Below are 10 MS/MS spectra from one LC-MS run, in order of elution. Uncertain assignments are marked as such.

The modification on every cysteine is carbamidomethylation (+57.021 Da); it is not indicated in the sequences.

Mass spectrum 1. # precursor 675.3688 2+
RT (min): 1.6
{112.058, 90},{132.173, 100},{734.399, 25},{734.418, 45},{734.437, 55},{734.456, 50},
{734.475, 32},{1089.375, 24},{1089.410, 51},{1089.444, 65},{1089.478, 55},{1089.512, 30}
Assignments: {"734.418": "y6"}
ID: ENKPFISVYPR (confidence 0.60)

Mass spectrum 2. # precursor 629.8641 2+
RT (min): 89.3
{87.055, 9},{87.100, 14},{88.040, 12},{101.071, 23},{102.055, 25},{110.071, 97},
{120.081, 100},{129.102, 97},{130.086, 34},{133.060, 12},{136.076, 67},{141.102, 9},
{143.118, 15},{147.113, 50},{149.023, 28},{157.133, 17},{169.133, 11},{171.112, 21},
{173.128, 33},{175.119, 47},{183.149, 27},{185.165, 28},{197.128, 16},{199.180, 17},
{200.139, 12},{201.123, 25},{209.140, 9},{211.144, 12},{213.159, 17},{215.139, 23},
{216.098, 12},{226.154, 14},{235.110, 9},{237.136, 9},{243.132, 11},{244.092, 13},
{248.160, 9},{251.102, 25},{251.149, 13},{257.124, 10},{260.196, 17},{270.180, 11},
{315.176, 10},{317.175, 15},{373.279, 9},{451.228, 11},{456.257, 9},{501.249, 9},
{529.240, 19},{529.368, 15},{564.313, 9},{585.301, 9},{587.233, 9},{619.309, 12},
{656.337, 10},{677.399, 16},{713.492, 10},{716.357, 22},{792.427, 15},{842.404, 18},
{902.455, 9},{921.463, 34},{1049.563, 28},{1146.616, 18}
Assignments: {"147.113": "y1 +K", "260.196": "y2 +I", "373.279": "y3 +I", "529.368": "y5 +GV", "713.492": "y7 +AI", "171.112": "b2 +LG", "129.102": "y1-H2O", "130.086": "y1-NH3", "564.313": "y11-H2O++", "143.118": "a2", "101.071": "imm. Q"}
ID: LGSQCAIGVIIK (confidence 0.90)
PTMs: only the fixed ones | Molecular formula: C55H99N15O16S | Order not fixed by the main ion series: L1-G2, S3-C5, A6-I7, G8-V9

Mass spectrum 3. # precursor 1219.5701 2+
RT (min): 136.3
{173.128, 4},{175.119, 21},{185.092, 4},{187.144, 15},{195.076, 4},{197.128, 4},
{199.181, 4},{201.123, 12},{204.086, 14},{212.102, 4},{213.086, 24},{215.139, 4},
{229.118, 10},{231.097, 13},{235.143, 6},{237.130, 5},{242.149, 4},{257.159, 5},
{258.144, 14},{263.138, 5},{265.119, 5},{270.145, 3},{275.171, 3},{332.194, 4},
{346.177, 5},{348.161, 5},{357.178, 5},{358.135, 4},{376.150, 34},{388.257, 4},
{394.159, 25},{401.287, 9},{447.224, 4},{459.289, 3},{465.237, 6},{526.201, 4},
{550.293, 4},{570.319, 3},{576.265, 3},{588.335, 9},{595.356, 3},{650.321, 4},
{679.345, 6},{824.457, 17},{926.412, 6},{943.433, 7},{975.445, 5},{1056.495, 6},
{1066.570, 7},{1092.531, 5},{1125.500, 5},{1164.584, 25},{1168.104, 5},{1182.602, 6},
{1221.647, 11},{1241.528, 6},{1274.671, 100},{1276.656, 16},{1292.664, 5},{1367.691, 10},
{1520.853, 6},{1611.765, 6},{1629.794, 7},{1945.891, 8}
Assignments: {"275.171": "y2 +QK", "388.257": "y3 +L", "459.289": "y4 +A", "588.335": "y5 +E", "824.457": "y7 +HV", "1066.570": "y9 +LE", "1945.891": "y17", "231.097": "b2 +ET", "394.159": "b3 +Y", "257.159": "y2-H2O", "258.144": "y2-NH3", "570.319": "y5-H2O", "1164.584": "y10-NH3", "1292.664": "y11-NH3", "1611.765": "y14-NH3", "213.086": "b2-H2O", "376.150": "b3-H2O", "576.265": "b5-H2O", "357.178": "int QDL"}
ID: ETYVTSEDFGQDLEHVEALQK (confidence 0.90)
PTMs: none | Molecular formula: C106H160N26O40 | Order not fixed by the main ion series: E1-T2, T5-D12, L13-E14, H15-V16, Q20-K21

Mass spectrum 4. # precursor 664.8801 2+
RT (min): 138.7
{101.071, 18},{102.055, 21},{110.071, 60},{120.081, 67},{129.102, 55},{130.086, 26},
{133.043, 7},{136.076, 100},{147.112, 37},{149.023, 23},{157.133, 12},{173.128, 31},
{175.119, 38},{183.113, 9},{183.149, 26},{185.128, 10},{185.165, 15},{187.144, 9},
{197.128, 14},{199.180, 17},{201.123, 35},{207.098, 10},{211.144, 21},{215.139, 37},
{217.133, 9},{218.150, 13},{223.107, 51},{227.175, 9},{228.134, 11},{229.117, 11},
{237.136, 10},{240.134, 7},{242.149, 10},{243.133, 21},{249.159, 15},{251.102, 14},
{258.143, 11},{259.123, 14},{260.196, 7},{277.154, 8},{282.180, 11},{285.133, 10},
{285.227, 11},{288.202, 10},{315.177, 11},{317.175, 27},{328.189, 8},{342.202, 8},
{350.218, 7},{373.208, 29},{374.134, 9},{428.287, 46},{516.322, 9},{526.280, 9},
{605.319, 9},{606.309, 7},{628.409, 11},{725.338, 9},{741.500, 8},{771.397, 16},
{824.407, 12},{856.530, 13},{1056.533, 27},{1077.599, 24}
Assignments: {"147.112": "y1 +K", "218.150": "y2 +A", "428.287": "y4 +PL", "243.133": "b2 +IE", "129.102": "y1-H2O", "130.086": "y1-NH3", "201.123": "y2-NH3", "215.139": "a2", "102.055": "imm. E"}
ID: IESMDVLIPLAK (confidence 0.90)
PTMs: none | Molecular formula: C60H105N13O18S | Order not fixed by the main ion series: I1-E2, S3-I8, P9-L10

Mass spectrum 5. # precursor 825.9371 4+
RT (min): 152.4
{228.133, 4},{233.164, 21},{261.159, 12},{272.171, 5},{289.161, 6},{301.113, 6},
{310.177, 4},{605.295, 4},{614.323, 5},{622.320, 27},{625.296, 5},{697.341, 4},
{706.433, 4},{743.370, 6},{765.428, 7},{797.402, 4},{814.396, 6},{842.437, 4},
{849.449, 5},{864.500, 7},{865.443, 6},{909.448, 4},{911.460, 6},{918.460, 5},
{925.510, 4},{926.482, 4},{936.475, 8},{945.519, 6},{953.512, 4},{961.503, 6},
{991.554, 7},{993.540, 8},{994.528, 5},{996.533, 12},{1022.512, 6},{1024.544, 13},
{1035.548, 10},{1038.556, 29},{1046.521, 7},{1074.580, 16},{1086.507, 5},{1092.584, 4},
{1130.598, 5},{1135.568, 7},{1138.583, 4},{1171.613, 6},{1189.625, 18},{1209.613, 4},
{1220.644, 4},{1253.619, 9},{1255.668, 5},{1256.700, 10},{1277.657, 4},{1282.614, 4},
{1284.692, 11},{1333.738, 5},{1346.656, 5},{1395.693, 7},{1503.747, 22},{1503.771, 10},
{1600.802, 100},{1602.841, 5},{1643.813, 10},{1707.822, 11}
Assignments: {"310.177": "y2 +YK", "622.320": "y5 +PTN", "849.449": "y8 +GGI", "1707.822": "y15", "261.159": "b2 +IF", "1171.613": "b11", "1284.692": "b12 +I", "605.295": "y5-NH3", "1046.521": "y10-CH4SO", "1346.656": "y12-CH4SO", "1643.813": "y15-CH4SO", "233.164": "a2", "1256.700": "a12"}
ID: IFAGVDVTRDPIPVLPTVHYNM[Oxidation]GGIPTNYK (confidence 0.60)
Looks chimeric with: KPIHDKLEILSLSQVPPEFHEVGILSGYR/4 at m/z 826.20, with y7 765.428, y8 864.500, y9 993.540, y10 1130.598, y11 1277.657

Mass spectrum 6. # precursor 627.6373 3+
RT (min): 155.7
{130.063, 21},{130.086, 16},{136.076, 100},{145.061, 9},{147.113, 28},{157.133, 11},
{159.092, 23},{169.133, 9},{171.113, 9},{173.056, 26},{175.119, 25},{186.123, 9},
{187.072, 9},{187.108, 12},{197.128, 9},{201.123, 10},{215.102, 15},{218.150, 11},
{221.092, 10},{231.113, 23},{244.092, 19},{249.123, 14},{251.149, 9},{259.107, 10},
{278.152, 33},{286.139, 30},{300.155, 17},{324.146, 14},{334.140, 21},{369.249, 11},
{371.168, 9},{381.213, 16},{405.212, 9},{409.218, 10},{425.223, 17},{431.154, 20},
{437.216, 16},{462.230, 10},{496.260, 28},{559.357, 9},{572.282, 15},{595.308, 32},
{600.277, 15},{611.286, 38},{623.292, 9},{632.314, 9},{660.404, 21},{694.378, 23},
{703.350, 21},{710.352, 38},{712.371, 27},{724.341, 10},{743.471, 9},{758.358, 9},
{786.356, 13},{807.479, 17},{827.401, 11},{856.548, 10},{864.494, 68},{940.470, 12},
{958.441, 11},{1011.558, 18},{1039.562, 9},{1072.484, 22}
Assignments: {"147.113": "y1 +K", "278.152": "y2 +M", "425.223": "y3 +F", "496.260": "y4 +A", "611.286": "y5 +D", "710.352": "y6 +V", "405.212": "y7++ +V", "221.092": "b2 +YG", "600.277": "b5 +ELH", "786.356": "b6 +W", "958.441": "b8 +TA", "1072.484": "b9 +N", "130.086": "y1-NH3", "632.314": "y11-H2O++", "572.282": "a5", "758.358": "a6", "286.139": "int VDA", "300.155": "int GEL", "334.140": "int DAF", "437.216": "int GELH", "136.076": "imm. Y", "159.092": "imm. W"}
ID: YGELHWTANVVDAFMK (confidence 0.99)
PTMs: none | Molecular formula: C87H125N21O24S | Order not fixed by the main ion series: Y1-G2, E3-H5, T7-A8

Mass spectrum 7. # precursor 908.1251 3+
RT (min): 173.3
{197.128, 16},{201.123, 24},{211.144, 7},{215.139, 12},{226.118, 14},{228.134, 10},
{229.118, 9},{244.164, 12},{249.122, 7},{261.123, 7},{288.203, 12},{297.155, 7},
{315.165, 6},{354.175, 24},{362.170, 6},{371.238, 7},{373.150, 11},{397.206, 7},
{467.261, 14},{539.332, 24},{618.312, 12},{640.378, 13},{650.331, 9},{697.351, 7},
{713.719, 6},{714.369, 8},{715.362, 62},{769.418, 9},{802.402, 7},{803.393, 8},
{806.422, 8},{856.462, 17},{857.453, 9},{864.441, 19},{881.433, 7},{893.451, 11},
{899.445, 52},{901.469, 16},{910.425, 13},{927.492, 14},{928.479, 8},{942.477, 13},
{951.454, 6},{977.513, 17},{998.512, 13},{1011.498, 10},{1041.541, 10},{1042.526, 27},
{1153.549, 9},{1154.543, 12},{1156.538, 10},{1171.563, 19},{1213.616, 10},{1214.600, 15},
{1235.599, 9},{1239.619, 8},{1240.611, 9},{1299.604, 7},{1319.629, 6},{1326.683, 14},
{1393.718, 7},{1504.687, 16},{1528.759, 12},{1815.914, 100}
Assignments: {"371.238": "y3 +PVR", "539.332": "y5 +PA", "640.378": "y6 +T", "769.418": "y7 +E", "856.462": "y8 +S", "927.492": "y9 +A", "1042.526": "y10 +D", "1171.563": "y11 +E", "1504.687": "y14 +GEF", "1153.549": "y11-H2O", "1154.543": "y11-NH3"}
ID: KLPYTGVAQFLGEFEDASETPAPVR (confidence 0.90)
PTMs: none | Molecular formula: C124H188N30O39 | Order not fixed by the main ion series: K1-L11, G12-F14, P21-A22, P23-R25

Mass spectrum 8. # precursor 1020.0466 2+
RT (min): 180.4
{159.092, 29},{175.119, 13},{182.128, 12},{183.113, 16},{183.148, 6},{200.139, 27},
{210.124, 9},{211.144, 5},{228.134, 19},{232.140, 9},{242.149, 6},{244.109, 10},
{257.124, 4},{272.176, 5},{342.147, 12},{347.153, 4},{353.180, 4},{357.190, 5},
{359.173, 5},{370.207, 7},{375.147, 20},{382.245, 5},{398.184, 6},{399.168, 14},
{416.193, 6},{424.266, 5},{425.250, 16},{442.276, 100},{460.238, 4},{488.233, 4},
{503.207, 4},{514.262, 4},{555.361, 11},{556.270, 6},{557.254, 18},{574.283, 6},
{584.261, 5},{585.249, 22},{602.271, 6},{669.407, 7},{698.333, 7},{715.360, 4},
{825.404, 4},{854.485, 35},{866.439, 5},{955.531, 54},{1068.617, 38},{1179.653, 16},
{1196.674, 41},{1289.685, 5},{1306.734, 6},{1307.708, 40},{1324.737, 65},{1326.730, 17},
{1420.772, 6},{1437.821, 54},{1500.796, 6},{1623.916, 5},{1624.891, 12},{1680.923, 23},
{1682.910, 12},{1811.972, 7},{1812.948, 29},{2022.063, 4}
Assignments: {"175.119": "y1 +R", "232.140": "y2 +G", "442.276": "y4 +PL", "555.361": "y5 +I", "669.407": "y6 +N", "854.485": "y8 +GQ", "955.531": "y9 +T", "1068.617": "y10 +L", "1196.674": "y11 +Q", "1324.737": "y12 +Q", "1437.821": "y13 +I", "1623.916": "y14 +W", "1680.923": "y15 +G", "1811.972": "y16 +M", "228.134": "b2 +QV", "359.173": "b3 +M", "416.193": "b4 +G", "602.271": "b5 +W", "715.360": "b6 +I", "424.266": "y4-H2O", "425.250": "y4-NH3", "1179.653": "y11-NH3", "1306.734": "y12-H2O", "1307.708": "y12-NH3", "1420.772": "y13-NH3", "210.124": "b2-H2O", "342.147": "b3-NH3", "398.184": "b4-H2O", "399.168": "b4-NH3", "584.261": "b5-H2O", "585.249": "b5-NH3", "698.333": "b6-NH3", "825.404": "b7-H2O", "200.139": "a2", "574.283": "a5", "183.148": "int IP-CO", "211.144": "int IP", "242.149": "int IQ", "244.109": "int GW", "257.124": "int QQ", "357.190": "int GWI", "370.207": "int IQQ", "375.147": "int MGW", "488.233": "int MGWI", "159.092": "imm. W"}
ID: QVMGWIQQLTGQNIPLGR (confidence 0.99)
PTMs: none | Molecular formula: C90H147N27O25S | Order not fixed by the main ion series: Q1-V2, G11-Q12, P15-L16

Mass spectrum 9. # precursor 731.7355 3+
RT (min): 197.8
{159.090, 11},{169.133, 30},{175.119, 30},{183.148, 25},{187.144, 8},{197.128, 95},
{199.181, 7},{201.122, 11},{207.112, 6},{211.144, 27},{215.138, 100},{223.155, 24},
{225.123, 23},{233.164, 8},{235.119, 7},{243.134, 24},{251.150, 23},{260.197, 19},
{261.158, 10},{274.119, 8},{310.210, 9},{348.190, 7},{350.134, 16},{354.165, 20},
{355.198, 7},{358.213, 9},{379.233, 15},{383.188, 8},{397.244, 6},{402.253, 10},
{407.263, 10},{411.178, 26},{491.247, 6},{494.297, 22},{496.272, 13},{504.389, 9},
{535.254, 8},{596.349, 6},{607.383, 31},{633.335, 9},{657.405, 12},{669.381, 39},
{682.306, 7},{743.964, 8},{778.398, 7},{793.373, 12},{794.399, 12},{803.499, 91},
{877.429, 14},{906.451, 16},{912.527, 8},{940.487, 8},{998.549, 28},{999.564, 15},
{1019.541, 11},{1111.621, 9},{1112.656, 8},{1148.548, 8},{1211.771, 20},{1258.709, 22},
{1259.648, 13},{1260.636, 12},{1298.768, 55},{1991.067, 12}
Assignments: {"260.197": "y2 +LK", "407.263": "y3 +F", "494.297": "y4 +S", "607.383": "y5 +L", "803.499": "y7 +PV", "402.253": "y7++", "1298.768": "y12", "243.134": "b2 +EL", "225.123": "b2-H2O", "354.165": "b3-H2O", "877.429": "b7-H2O", "215.138": "a2", "310.210": "int IPV", "348.190": "int LSF", "397.244": "int PVLS", "411.178": "int CIH", "496.272": "int PDGII"}
ID: ELEICIHPDGIIPVLSFLK (confidence 0.90)
PTMs: only the fixed ones | Molecular formula: C102H165N23O28S | Order not fixed by the main ion series: E1-L2, E3-H7, P8-I12, P13-V14, L18-K19

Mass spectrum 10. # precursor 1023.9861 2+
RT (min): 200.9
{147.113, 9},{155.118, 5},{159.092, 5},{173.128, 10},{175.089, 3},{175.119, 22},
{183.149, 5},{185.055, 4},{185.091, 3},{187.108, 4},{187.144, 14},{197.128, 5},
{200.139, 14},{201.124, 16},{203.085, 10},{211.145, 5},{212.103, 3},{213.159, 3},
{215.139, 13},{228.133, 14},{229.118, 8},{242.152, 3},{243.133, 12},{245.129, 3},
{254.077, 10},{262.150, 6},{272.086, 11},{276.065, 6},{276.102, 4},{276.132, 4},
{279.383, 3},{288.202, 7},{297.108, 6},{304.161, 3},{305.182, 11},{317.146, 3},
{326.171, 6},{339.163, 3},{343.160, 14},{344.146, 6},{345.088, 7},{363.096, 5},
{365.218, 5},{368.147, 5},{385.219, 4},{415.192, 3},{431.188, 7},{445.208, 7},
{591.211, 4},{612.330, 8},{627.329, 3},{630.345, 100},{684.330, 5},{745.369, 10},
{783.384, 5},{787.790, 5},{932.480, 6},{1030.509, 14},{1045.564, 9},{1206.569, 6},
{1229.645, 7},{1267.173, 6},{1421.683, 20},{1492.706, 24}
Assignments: {"147.113": "y1 +K", "305.182": "y3 +GT", "630.345": "y6 +PLD", "745.369": "y7 +D", "276.065": "b2 +DC", "363.096": "b3 +S", "591.211": "b5 +LD", "612.330": "y6-H2O", "345.088": "b3-H2O", "326.171": "int DPL", "344.146": "int LDD", "159.092": "imm. W"}
ID: DCSLDDIVVWVDPLDGTK (confidence 0.90)
PTMs: only the fixed ones | Molecular formula: C89H139N21O32S | Order not fixed by the main ion series: D1-C2, L4-D5, D6-V11, P13-D15, G16-T17

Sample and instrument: The sample under study is from Schistosoma mansoni. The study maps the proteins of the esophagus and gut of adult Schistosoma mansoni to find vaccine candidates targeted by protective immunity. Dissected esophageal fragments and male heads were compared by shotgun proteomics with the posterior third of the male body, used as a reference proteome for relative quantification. Cleavage enzyme: trypsin.